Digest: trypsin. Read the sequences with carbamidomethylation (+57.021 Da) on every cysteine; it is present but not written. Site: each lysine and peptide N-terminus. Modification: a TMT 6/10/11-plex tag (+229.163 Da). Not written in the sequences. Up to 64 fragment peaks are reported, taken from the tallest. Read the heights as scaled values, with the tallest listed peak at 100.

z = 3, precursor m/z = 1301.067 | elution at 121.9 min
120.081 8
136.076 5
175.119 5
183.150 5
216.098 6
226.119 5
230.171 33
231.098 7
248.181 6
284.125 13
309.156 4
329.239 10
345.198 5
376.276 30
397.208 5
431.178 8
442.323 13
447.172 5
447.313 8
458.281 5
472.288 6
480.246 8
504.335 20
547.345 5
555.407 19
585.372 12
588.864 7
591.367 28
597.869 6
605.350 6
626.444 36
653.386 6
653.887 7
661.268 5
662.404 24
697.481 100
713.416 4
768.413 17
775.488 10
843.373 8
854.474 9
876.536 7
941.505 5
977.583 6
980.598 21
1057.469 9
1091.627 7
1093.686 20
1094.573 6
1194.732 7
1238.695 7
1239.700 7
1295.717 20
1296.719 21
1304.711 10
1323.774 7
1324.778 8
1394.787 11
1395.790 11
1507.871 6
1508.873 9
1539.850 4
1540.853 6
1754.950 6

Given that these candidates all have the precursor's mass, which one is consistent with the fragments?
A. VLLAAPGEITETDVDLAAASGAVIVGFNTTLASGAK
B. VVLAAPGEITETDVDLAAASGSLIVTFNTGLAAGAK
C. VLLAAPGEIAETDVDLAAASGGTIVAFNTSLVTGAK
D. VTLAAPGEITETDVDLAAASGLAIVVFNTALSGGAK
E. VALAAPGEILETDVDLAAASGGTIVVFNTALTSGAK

A, VLLAAPGEITETDVDLAAASGAVIVGFNTTLASGAK. b and y ions matched to peaks: 23 for A, 5 for B, 12 for C, 5 for D and 11 for E.

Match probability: 0.99
Matched peaks: 120.081: immonium F; 216.098: internal NT; 226.119: internal APG; 230.171: cleaved tag; 231.098: internal TE; 284.125: internal PGE; 329.239: b1; 376.276: y1; 397.208: internal PGEI; 431.178: internal TDVD; 442.323: b2; 447.172: internal TETD; 447.313: y2; 504.335: y3; 555.407: b3; 591.367: y4; 626.444: b4; 662.404: y5; 697.481: b5; 775.488: y6; 876.536: y7; 977.583: y8; 980.598: b8; 1091.627: y9; 1093.686: b9; 1194.732: b10; 1238.695: y10; 1239.700: y10 iso1; 1295.717: y11; 1296.719: y11 iso1; 1323.774: b11; 1324.778: b11 iso1; 1394.787: y12; 1395.790: y12 iso1; 1507.871: y13; 1508.873: y13 iso1; 1539.850: b13; 1540.853: b13 iso1